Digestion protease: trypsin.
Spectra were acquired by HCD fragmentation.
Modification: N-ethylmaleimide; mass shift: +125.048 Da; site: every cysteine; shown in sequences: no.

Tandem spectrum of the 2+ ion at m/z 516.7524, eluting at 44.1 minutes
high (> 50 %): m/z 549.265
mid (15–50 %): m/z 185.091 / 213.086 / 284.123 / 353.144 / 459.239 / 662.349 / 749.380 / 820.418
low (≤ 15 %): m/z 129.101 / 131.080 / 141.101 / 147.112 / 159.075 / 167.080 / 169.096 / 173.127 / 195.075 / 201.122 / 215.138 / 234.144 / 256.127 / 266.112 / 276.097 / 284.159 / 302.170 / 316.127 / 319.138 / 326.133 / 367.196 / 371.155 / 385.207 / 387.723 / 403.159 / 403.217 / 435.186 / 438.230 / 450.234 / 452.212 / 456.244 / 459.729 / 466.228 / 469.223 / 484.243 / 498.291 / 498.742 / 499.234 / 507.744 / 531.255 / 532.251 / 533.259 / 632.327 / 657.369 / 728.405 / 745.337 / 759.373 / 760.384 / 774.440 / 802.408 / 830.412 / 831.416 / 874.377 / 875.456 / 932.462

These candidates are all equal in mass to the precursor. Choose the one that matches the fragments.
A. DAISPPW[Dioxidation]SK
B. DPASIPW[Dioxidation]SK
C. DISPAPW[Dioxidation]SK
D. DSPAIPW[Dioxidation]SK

Selected: B, DPASIPW[Dioxidation]SK. For the b and y ions, the match counts are 6 for A, 12 for B, 6 for C and 9 for D.

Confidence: 90%
Marked peaks: 129.101: y1-18 | 131.080: int AS-28 | 141.101: int PA-28 | 147.112: y1 | 159.075: int AS | 169.096: int PA | 173.127: int SI-28 | 185.091: a2 | 195.075: b2-18 | 201.122: int SI | 213.086: b2 | 234.144: y2 | 256.127: a3 | 266.112: b3-18 | 284.123: b3 | 316.127: int PW[Dioxidation] | 353.144: b4-18 | 371.155: b4 | 403.159: int PW[Dioxidation]S | 435.186: y3-17 | 450.234: y8-18^2+ | 452.212: y3 | 456.244: a5 | 459.239: y8^2+ | 466.228: b5-18 | 484.243: b5 | 507.744: p-18^2+ | 531.255: y4-18 | 549.265: y4 | 662.349: y5 | 749.380: y6 | 802.408: y7-18 | 820.418: y7